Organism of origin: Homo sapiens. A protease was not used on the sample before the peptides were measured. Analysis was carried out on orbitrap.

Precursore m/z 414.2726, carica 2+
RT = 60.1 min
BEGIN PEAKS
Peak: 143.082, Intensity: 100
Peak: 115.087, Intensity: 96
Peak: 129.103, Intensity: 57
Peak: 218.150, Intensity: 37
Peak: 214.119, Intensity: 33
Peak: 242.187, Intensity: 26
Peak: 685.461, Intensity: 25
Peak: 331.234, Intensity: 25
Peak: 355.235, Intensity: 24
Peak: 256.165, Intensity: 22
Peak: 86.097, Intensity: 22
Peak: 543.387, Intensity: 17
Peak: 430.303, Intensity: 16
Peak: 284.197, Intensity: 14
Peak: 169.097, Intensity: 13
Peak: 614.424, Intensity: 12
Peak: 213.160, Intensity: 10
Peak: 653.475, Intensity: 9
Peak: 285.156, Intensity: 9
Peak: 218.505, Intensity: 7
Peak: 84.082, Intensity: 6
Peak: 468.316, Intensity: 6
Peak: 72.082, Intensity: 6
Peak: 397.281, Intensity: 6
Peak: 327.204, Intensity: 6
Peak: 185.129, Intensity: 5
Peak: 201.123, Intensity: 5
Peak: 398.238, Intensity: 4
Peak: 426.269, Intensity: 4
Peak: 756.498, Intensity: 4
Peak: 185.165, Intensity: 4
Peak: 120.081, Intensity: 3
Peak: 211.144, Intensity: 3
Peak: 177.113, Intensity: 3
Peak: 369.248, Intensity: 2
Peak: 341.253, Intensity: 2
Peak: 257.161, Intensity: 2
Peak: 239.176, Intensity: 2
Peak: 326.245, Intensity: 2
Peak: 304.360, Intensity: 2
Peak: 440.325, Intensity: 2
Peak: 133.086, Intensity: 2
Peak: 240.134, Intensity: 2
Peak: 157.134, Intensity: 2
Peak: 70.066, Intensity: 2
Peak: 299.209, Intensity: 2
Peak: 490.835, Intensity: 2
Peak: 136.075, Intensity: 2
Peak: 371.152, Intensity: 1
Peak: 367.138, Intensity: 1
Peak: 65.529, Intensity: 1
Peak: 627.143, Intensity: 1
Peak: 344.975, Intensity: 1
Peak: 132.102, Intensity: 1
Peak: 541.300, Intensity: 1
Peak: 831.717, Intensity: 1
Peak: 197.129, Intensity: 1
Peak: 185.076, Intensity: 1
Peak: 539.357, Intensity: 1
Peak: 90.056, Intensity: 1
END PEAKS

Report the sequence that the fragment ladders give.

The neutral mass calculated from the precursor m/z 414.2726 and charge 2+ is 826.531 Da.

y series, C-terminal end first, starting from the mass of water plus a proton (19.018):
y1 90.056: +71.038 = A
y2 218.150: +128.094 = K
y3 331.234: +113.084 = L/I
y4 430.303: +99.069 = V
y5 543.387: +113.084 = L/I
y6 614.424: +71.037 = A
y7 685.461: +71.037 = A
y8 756.498: +71.037 = A
What is left from the last y ion to MH+: 71.04 = A

b series | from N-terminus | start H+ (1.007):
b2 143.082: +142.075 = a gap consistent with A + A
b3 214.119: +71.037 = A
b4 285.156: +71.037 = A
b5 398.238: +113.082 = L/I

The peptide AAAALVLKA is the match, with a theoretical mass of 826.528 Da. These steps cannot tell L from I.

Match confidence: 0.99
Peak assignments: 72.082 imm V; 84.082 imm K-NH3; 86.097 imm L/I; 90.056 y1; 115.087 a2; 143.082 b2; 157.134 internal AL-CO; 185.129 internal AL; 185.165 internal LV-CO; 201.123 y2-NH3; 213.160 internal LV; 214.119 b3; 218.150 y2; 242.187 internal LK; 256.165 internal AAL; 257.161 a4; 284.197 internal ALV; 285.156 b4; 326.245 internal LVL; 327.204 internal AAAL; 331.234 y3; 341.253 internal VLK; 355.235 internal AALV; 397.281 internal ALVL; 398.238 b5; 430.303 y4; 543.387 y5; 614.424 y6; 685.461 y7; 756.498 y8